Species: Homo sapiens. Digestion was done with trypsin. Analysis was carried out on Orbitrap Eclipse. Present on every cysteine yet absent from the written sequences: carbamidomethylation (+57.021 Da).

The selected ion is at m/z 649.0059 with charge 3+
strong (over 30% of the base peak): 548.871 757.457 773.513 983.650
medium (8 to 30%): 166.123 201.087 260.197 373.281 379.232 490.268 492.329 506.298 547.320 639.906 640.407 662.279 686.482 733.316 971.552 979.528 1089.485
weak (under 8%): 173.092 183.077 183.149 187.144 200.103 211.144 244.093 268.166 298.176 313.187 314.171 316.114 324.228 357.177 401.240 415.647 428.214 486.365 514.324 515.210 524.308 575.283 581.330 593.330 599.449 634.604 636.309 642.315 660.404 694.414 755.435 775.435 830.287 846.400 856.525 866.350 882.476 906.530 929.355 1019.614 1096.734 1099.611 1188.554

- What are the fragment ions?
  547.320: y5, 660.404: y6, 757.457: y7, 379.232: y7^2, 856.525: y8, 971.552: y9, 1099.611: y10, 200.103: b2, 515.210: b5, 662.279: b6, 733.316: b7, 846.400: b8, 1089.485: b10, 1188.554: b11, 183.077: b2-17, 298.176: int. PLS, 313.187: int. ALQ, 316.114: int. DEA, 357.177: int. LQD, 428.214: int. ALQD

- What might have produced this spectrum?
  AQDEAFALQDVPLSSVVR
Assignment confidence: 0.99
Other possibilities: nothing close

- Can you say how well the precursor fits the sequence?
  Against the calculated m/z of 649.0057, the error is +0.3 ppm.